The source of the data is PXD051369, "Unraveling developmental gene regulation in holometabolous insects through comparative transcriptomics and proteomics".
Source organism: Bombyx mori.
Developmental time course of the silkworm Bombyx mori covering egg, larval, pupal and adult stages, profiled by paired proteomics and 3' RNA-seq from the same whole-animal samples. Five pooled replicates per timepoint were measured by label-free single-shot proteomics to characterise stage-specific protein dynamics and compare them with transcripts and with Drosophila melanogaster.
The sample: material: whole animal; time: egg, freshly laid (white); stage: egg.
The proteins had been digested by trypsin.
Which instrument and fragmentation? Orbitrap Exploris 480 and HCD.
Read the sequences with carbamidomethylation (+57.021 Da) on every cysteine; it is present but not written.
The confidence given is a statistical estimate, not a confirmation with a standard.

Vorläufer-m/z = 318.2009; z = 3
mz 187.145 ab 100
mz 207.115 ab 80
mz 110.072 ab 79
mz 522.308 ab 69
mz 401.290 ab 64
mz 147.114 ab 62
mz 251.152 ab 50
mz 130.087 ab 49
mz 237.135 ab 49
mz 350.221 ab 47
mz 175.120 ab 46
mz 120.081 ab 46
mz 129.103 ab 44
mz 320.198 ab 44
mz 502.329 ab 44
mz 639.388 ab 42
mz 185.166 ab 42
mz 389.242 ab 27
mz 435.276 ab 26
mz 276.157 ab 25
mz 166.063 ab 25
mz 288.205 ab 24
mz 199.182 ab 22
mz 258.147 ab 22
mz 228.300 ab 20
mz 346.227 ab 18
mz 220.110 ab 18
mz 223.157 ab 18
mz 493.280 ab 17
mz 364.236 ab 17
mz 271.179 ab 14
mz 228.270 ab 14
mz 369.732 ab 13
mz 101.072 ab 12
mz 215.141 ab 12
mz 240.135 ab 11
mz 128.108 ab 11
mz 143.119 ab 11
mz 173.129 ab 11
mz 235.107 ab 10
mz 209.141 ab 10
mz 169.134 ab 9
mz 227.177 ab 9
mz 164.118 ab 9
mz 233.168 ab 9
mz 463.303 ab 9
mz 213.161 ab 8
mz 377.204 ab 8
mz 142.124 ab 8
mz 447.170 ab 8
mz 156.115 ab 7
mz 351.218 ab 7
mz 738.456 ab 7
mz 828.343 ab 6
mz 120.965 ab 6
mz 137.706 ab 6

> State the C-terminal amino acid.
K = lysine.

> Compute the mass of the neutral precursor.
Evaluating 3 × (m/z − 1.00728) gives 951.581 Da.

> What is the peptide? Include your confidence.
TLVHLLEK (confidence 0.99)

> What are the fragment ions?
147.114 y1+ | 276.157 y2+ | 389.242 y3+ | 502.329 y4+ | 639.388 y5+ | 320.198 y5++ | 738.456 y6+ | 369.732 y6++ | 215.141 b2+ | 129.103 y1-H2O+ | 130.087 y1-NH3+ | 258.147 y2-H2O+ | 187.145 a2+ | 350.221 internal-LVH | 364.236 internal-HLL | 463.303 internal-LVHL | 493.280 internal-HLLE | 110.072 Imm-H

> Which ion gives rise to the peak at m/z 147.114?
The peak at m/z 147.114 comes from y1+, that is, the last residue (K), charge 1+.

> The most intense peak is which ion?
At m/z 187.145: a2+, corresponding to the first 2 residues (TL), charge 1+, minus CO.

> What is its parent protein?
ATPase V1 complex subunit H C-terminal domain-containing protein (733031, A0A8R2M4V1), residues 449 to 456.